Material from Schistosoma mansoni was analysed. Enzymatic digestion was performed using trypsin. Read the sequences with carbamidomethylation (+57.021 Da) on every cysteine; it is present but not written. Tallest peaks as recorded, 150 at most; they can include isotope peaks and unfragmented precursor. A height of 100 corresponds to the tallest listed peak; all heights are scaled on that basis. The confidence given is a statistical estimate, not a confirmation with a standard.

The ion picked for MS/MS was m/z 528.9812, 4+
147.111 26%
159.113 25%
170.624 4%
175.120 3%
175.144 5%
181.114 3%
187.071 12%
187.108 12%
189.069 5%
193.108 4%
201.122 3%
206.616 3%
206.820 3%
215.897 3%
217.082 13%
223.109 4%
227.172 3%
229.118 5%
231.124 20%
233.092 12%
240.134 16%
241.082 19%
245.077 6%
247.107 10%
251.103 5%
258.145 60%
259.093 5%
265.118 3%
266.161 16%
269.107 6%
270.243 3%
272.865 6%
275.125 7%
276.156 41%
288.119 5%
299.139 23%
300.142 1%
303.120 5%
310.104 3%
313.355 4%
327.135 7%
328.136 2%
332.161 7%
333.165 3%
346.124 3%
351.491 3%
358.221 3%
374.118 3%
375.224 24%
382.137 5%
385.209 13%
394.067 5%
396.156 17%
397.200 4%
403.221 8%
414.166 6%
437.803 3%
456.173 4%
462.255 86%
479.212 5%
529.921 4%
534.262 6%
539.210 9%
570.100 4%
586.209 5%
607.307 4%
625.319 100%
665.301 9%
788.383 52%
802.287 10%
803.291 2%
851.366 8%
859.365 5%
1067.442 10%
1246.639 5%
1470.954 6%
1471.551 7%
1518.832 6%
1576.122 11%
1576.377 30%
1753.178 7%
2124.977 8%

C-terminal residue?
Residue: lysine (K).

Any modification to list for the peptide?
No modification to report.

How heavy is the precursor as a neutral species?
Subtract 1.00728 from the m/z and multiply the result by 4: 2111.896 Da.

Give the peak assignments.
147.111 y1+
276.156 y2+
375.224 y3+
462.255 y4+
625.319 y5+
788.383 y6+
266.161 b2+
403.221 b3+
534.262 b4+
665.301 b5+
851.366 b7+
1067.442 b9+
258.145 y2-H2O+
607.307 y5-H2O+
385.209 b3-H2O+
193.108 b3-H2O++
1471.551 b12-NH3+
159.113 SV-CO internal
187.071 GE internal
187.108 SV internal
189.069 MG internal
201.122 VE-CO internal
217.082 TD internal
223.109 YS-CO internal
229.118 VE internal
233.092 YS-H2O internal
241.082 EE-H2O internal
245.077 DE internal
251.103 YS internal
259.093 EE internal
269.107 HM internal
275.125 HH internal
288.119 GET internal
299.139 YY-CO internal
327.135 YY internal
346.124 ETD internal
374.118 DEE internal
396.156 YYS-H2O internal
414.166 YYS internal
479.212 YSVE internal
300.142 YY-CO internal M+1
328.136 YY internal M+1

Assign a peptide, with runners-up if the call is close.
1. KHHMMGETDEEYYSVEK (confidence 0.99)

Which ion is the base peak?
The m/z 625.319 peak is y5+, meaning the last 5 residues (YSVEK), charge 1+.